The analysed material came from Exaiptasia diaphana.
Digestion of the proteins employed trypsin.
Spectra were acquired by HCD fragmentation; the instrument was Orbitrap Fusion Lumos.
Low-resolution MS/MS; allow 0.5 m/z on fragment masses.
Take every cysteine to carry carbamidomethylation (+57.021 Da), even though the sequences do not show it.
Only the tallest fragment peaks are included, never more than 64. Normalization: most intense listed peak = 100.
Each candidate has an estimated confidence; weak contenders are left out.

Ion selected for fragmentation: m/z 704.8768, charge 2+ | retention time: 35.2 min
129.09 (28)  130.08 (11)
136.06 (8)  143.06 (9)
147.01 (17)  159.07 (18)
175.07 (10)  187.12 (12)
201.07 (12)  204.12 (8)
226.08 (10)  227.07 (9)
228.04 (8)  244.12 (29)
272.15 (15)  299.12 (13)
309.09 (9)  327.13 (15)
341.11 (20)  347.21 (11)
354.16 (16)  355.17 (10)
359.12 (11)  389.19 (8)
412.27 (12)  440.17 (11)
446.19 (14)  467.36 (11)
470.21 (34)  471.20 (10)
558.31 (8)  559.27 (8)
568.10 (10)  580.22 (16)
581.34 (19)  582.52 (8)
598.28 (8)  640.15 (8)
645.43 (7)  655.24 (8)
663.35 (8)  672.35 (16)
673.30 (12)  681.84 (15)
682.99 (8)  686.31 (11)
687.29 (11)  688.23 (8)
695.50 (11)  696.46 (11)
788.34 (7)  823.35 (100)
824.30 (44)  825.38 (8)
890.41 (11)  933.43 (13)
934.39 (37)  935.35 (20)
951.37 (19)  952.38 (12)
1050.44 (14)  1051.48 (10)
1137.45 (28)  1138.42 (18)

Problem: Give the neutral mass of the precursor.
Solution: 1407.739 Da, the result of (m/z minus 1.00728) times 2.

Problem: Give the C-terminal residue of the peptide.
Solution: It is lysine (K).

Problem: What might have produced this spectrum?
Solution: TGISVQPQQPEPK (very strong)

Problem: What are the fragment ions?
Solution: 147.01 is y1 +K, 470.21 is y4 +PEP, 598.28 is y5 +Q, 823.35 is y7 +PQ, 412.27 is y7²⁺, 951.37 is y8 +Q, 1050.44 is y9 +V, 1137.45 is y10 +S, 159.07 is b2 +TG, 272.15 is b3 +I, 359.12 is b4 +S, 129.09 is y1-H2O, 226.08 is y2-H2O, 580.22 is y5-H2O, 933.43 is y8-H2O, 934.39 is y8-NH3, 645.43 is y12-H2O²⁺, 341.11 is b4-H2O, 440.17 is b5-H2O, 558.31 is a6, 244.12 is y2 or a3, 471.20 is y4 M+1, 824.30 is y7 M+1, 935.35 is y8-NH3 M+1, 952.38 is y8 M+1, 1051.48 is y9 M+1, 1138.42 is y10 M+1

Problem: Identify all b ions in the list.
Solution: b2, b3 and b4.